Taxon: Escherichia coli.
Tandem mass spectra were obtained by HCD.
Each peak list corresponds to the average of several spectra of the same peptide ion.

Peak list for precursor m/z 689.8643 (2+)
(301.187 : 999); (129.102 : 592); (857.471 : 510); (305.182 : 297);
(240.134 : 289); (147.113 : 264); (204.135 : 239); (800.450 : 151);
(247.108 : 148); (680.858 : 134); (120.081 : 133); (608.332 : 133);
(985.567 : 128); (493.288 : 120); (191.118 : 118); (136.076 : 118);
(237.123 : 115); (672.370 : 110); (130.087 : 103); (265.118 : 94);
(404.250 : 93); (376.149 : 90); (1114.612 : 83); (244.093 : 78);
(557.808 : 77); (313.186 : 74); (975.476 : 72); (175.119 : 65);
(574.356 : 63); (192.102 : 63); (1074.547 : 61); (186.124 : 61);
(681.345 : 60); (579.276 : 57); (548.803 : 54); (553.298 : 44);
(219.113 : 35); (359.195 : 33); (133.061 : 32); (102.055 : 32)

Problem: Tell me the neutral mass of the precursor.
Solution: In daltons, 1377.714, from (m/z − 1.00728) × 2.

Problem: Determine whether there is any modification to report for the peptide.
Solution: No, nothing to report.

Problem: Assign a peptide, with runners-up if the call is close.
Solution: YTEKGPEGLVTGK
Estimated confidence: 0.99

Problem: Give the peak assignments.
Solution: 129.102 (y1-H2O), 857.471 (y9), 305.182 (y3), 147.113 (y1), 204.135 (y2), 800.450 (y8), 247.108 (b2-H2O), 680.858 (p-H2O++), 608.332 (y12++), 985.567 (y10), 493.288 (y10++), 136.076 (imm. Y), 237.123 (a2), 130.087 (y1-NH3), 265.118 (b2), 404.250 (y4), 376.149 (b3-H2O), 1114.612 (y11), 557.808 (y11++), 975.476 (b9), 574.356 (y6), 1074.547 (b10), 186.124 (y2-H2O), 681.345 (p-NH3++), 579.276 (b5), 548.803 (y11-H2O++), 359.195 (internal TEK), 102.055 (imm. E)

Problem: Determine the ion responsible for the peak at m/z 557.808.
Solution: The peak at m/z 557.808 is the ion y11++, which here means the last 11 residues (EKGPEGLVTGK), charge 2+.

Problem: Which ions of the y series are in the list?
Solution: y1, y2, y3, y4, y6, y8, y9, y10, y11 and y12.